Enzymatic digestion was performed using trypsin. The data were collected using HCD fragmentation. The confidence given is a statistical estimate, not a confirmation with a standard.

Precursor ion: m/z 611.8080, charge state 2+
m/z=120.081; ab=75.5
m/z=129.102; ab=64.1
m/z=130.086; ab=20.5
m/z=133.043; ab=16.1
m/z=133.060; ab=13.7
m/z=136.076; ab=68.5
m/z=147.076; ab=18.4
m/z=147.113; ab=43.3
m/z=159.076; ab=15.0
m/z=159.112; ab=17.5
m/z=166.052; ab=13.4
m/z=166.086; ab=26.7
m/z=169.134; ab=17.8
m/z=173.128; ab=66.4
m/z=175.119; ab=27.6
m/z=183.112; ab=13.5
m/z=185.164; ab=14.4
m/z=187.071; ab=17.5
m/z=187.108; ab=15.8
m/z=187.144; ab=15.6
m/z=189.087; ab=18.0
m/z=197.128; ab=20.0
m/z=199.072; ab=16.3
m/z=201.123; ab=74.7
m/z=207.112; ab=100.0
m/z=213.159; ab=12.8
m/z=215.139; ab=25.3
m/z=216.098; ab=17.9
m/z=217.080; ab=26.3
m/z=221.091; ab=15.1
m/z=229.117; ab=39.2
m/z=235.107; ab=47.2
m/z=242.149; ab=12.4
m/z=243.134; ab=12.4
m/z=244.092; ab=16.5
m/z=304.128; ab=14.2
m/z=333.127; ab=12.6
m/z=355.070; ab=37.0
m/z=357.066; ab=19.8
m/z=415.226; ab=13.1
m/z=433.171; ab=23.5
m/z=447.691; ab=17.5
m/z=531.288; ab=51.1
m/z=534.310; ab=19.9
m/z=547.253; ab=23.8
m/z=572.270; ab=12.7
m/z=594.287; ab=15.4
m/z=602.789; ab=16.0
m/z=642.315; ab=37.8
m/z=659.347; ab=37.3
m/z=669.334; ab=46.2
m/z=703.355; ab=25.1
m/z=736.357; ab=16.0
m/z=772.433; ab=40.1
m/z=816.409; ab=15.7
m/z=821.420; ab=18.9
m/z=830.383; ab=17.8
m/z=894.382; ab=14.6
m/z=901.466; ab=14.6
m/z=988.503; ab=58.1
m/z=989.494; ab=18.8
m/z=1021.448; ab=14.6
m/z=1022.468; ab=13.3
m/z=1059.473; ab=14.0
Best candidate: SFSEIQGGGNVK
Match confidence: very strong
Formula: C52H83N15O19
Monoisotopic mass: 1221.5990 Da
Share of listed intensity explained: 37%
Cleavages seen: 6 of 11
Neutral mass: 1221.601 Da
Order not shown by the fragments: S1-F2, G7-V11
Matched peaks:
120.081 → imm(F)
129.102 → y1-H2O
130.086 → y1-NH3
147.113 → y1
207.112 → a2
235.107 → b2
304.128 → b3-H2O
433.171 → b4-H2O
531.288 → y6
642.315 → y7-NH3
659.347 → y7
772.433 → y8
901.466 → y9
988.503 → y10
1059.473 → b11-NH3